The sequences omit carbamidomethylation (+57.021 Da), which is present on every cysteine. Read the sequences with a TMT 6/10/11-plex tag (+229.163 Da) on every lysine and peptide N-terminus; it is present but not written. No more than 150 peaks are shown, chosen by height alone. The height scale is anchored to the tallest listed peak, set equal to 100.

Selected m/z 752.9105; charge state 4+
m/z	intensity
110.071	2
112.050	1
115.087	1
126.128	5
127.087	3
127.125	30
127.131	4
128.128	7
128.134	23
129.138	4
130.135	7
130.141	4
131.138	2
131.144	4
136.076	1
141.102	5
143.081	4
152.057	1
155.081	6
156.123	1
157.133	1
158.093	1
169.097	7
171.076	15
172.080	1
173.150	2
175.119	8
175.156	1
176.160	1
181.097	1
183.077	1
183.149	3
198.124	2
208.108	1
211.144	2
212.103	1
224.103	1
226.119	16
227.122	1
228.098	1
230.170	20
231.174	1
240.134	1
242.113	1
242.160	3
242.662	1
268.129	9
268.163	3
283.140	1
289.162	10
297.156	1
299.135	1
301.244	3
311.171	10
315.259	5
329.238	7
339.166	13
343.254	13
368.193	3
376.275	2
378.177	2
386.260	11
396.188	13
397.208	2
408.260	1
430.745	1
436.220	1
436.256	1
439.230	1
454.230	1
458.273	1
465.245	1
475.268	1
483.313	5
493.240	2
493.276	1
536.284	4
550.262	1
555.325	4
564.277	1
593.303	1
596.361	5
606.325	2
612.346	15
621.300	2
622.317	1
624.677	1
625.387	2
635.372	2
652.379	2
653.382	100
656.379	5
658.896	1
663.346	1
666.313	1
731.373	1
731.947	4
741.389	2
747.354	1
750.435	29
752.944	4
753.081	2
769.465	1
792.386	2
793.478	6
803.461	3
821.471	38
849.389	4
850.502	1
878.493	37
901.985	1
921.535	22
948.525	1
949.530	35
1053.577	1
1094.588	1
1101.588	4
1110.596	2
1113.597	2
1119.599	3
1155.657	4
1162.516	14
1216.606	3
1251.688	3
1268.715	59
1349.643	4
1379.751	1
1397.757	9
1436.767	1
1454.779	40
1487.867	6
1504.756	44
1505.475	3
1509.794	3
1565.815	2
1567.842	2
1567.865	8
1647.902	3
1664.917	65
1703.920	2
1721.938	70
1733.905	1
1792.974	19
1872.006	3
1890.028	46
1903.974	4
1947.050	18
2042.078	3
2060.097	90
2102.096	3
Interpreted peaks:
b5 653.38
y19 2060.10
y15 1721.94
y14 1664.92
y10 1268.72
y17 1890.03
y12 1454.78
b7 821.47
b8 878.49
b9 949.53
reporter 127.13
b6 750.44
reporter 128.13
a9 921.54
cleaved tag 230.17
y16 1792.97
y18 1947.05
int(GPA) 226.12
int(P[+15.9949]G) 171.08
y6 612.35
int(P[+15.9949]GPA) 339.17
int(P[+15.9949]GPAG) 396.19
b2 386.26
int(GPP[+15.9949]) 268.13
y11 1397.76
y1 175.12
y13 1567.87
b1 329.24
int(PA) 169.10
reporter 128.13
reporter 130.14
int(GP) 155.08
a7 793.48
int(PA-CO) 141.10
b3 483.31
b4 596.36
reporter 126.13
reporter 129.14
b11-H2O 1101.59
y5 555.33
reporter 131.14
int(P[+15.9949]G-CO) 143.08
reporter 130.14
reporter 127.13
y19-H2O 2042.08
int(PL-CO) 183.15
b11 1119.60
y10-NH3 1251.69
y14-NH3 1647.90
b7-H2O 803.46
a1 301.24
int(GP-CO) 127.09
y17-H2O 1872.01
a5 625.39
y7 741.39
reporter 131.14
int(PP[+15.9949]GPAG) 493.24
b5-H2O 635.37
y15-H2O 1703.92
int(PL) 211.14
int(PLGE) 397.21
int(GAP[+15.9949]G) 299.14
y21++ 1094.59
y11-H2O 1379.75
int(GPAG) 283.14
a8 850.50
y12-H2O 1436.77
int(PAGPL) 436.26
int(PAGA) 297.16
int(P[+15.9949]G) 13C 172.08
int(PAGPLG) 493.28
cleaved tag 13C 231.17
y4 458.27
int(PP[+15.9949]GPA) 436.22
int(GPA) 13C 227.12
int(GAP[+15.9949]) 242.11
y1-NH3 158.09
Candidate: VGPP[+15.9949]GPAGAP[+15.9949]GPAGPLGEP[+15.9949]GKEGPP[+15.9949]GLR
Match confidence: favoured, 70%
Measured neutral mass: 3007.613 Da

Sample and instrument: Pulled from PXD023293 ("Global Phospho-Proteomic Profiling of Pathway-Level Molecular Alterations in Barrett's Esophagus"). The sample was taken from Homo sapiens. The sample: material: esophageal biopsy; multiplexed: Barrett's esophagus, paired adjacent normal and non-Barrett's control biopsies. Proteolytic enzyme: trypsin. Analysis was carried out on Q Exactive HF-X. The software merged each recognised isotope cluster into one peak at charge 1.